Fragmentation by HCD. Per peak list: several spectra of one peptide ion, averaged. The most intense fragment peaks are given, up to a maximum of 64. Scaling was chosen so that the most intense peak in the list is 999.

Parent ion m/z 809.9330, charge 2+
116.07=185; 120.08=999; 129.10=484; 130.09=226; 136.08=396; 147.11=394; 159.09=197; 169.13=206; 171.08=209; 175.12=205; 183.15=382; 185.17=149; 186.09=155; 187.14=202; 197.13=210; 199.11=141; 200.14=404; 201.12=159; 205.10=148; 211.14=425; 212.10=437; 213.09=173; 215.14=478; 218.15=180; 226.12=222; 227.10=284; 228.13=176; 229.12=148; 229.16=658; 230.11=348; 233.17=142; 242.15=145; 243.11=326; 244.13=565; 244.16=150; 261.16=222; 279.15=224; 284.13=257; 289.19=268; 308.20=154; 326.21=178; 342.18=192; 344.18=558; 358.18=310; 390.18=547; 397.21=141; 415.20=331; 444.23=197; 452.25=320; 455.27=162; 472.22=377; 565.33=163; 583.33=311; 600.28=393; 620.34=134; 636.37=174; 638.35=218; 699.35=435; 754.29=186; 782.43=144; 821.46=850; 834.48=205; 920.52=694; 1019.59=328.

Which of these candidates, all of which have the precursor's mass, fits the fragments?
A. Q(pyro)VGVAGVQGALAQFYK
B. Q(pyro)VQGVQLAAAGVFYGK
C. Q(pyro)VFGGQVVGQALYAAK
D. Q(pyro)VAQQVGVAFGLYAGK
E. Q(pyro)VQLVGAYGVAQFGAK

Q(pyro)VFGGQVVGQALYAAK, labeled C.

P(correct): 99%
Peak labels: y1 (147.11), y2 (218.15), y3 (289.19), y4 (452.25), y5 (565.33), y6 (636.37), y8 (821.46), y9 (920.52), y10 (1019.59), b3 (358.18), b4 (415.20), b5 (472.22), b6 (600.28), b7 (699.35), y1-H2O (129.10), y1-NH3 (130.09), y2-H2O (200.14), y2-NH3 (201.12), a5 (444.23), int. GGQ (243.11), int. GGQV (342.18), int. FGGQ (390.18), Imm-F (120.08), Imm-Y (136.08)